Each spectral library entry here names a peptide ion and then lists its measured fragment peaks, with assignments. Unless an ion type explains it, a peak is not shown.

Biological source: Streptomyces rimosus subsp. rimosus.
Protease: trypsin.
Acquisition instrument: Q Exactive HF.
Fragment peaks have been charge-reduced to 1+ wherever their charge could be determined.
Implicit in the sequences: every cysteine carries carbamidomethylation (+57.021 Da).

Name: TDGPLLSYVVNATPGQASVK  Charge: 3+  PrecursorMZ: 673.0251
[147.113,3] y1
[155.082,6] int(GP)
[158.093,3] int(NA-CO)
[183.150,3] int(PL-CO)
[186.088,4] int(NA)
[189.087,3] a2
[201.124,3] int(LS)
[211.144,2] int(PL)
[214.119,5] int(VN)
[217.082,5] b2
[223.108,2] int(SY-CO)
[251.102,6] int(SY)
[263.138,2] int(YV)
[268.166,7] int(GPL)
[270.109,2] int(DGP)
[283.142,11] int(PGQ)
[287.135,3] int(NAT)
[333.215,4] y3
[350.172,6] int(SYV)
[354.179,6] int(PGQA)
[383.192,2] int(DGPL)
[404.252,4] y4
[441.210,4] int(PGQAS)
[449.242,2] int(SYVV)
[456.246,3] a5
[466.233,4] b5-H2O
[484.242,3] b5
[532.311,2] y5
[540.282,3] int(PGQASV)
[569.333,2] a6
[579.316,6] b6-H2O
[589.334,10] y6
[597.328,5] b6
[666.349,4] b7-H2O
[668.372,4] y7-H2O
[684.358,3] b7
[686.385,100] y7
[787.433,17] y8
[829.404,5] b8-H2O
[840.461,3] y9-H2O
[847.422,8] b8
[858.466,9] y9
[928.482,6] b9-H2O
[946.490,12] b9
[954.496,6] y10-H2O
[972.514,14] y10
[1027.548,3] b10-H2O
[1045.560,5] b10
[1053.566,6] y11-H2O
[1071.580,4] y11
Estimated confidence: firm